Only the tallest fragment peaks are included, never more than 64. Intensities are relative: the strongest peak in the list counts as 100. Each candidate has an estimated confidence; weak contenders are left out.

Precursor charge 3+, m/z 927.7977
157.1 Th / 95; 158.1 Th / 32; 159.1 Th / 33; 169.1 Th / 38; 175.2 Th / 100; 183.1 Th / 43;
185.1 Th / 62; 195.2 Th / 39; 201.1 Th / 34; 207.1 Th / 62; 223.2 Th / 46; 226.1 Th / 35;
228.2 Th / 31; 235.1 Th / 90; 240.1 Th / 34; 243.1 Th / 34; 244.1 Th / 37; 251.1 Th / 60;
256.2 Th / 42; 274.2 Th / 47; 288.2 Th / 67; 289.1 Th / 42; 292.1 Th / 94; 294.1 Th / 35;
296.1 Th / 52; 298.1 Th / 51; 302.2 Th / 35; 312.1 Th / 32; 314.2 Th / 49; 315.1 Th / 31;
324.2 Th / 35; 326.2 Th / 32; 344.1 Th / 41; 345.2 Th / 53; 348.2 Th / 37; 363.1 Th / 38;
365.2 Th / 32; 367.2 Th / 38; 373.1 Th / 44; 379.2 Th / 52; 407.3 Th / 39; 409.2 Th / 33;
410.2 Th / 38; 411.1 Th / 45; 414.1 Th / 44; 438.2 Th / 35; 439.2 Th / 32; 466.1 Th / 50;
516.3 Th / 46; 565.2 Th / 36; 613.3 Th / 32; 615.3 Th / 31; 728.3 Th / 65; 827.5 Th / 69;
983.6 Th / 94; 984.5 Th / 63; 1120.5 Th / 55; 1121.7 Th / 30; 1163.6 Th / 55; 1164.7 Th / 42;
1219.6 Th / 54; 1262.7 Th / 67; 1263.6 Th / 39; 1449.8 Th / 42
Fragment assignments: y1-H2O (157.1), y1 (175.2), a2 (207.1), b2 (235.1), y2-H2O (256.2), y2 (274.2), b3 (292.1), y4 (516.3), y5 (615.3), y6 (728.3), y7 (827.5), y9 (983.6), y9 isotope (984.5), y10 (1120.5), y10 isotope (1121.7), y11 (1219.6)
Candidate sequences:
1) YAGFSVPLHC(cam)EEGDVHGVVLVNQVR, probability 99%
Chemical formula: C123H189N35O37S
Monoisotopic mass: 2780.3704 Da
Precursor mass error: +0.3 ppm
Intensity explained: 34%
Bond coverage: 11 of 24
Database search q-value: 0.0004
Protein's organism: Escherichia coli
Observed mass: 2780.371 Da

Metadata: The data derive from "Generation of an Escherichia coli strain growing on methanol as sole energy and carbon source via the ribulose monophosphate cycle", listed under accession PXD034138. Material from Escherichia coli was analysed. Recorded for this sample: material: cells. The protease used was trypsin. Run on Orbitrap Fusion Lumos. Fragments were measured at unit resolution, so match them within 0.5 m/z.